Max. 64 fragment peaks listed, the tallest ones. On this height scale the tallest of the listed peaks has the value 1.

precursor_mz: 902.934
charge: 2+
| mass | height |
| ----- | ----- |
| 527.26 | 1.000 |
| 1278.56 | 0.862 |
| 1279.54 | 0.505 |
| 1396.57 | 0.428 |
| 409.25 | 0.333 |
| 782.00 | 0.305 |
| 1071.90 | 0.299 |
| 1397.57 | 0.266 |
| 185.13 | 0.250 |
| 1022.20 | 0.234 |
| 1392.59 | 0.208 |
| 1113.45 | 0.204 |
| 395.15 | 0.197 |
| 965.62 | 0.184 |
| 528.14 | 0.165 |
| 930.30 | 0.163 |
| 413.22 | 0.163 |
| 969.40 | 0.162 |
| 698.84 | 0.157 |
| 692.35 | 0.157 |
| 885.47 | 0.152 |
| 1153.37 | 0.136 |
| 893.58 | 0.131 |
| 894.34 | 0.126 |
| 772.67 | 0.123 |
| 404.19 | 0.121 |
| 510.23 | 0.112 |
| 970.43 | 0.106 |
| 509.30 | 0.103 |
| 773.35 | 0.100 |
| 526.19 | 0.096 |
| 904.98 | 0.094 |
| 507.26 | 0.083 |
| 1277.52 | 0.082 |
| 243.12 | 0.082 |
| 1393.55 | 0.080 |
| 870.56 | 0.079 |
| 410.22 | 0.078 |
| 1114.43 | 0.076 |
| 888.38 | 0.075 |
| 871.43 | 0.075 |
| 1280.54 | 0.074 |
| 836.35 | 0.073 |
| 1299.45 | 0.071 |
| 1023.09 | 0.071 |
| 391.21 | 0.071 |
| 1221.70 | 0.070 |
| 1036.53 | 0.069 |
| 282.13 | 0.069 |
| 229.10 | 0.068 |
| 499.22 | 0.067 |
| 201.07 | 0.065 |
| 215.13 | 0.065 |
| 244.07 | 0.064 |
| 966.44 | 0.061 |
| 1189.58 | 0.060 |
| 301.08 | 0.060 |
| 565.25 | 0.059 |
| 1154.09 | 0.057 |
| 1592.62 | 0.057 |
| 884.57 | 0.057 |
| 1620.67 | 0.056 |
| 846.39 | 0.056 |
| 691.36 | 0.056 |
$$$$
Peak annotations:
185.13 → y1
413.22 → y3
527.26 → y4
969.40 → y8
1113.45 → y10
1299.45 → y12
1396.57 → y13
698.84 → y13 2+
782.00 → y14 2+
846.39 → y15 2+
243.12 → b2
409.25 → b3
692.35 → b6
836.35 → b8
1278.56 → b12
1392.59 → b13
1620.67 → b15
395.15 → y3-H2O
509.30 → y4-H2O
510.23 → y4-NH3
391.21 → b3-H2O
215.13 → a2
1036.53 → a10
410.22 → b3 isotope
528.14 → y4 isotope
970.43 → y8 isotope
1114.43 → y10 isotope
1279.54 → b12 isotope
1393.55 → b13 isotope
1397.57 → y13 isotope
Call: IER(+10.01)PGEGSPMVDNPMR(+10.01) - confident, 99%
Elemental formula: C61[13C]12H121N15[15N]8O25S2
Protein match: E3 ubiquitin-protein ligase UHRF1 (UHRF1, Q96T88)
Measured neutral mass: 1803.853 Da

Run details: Sampled organism(s): Homo sapiens. Mass spectrometer: Orbitrap Fusion. Fragment m/z values are accurate only to about 0.5.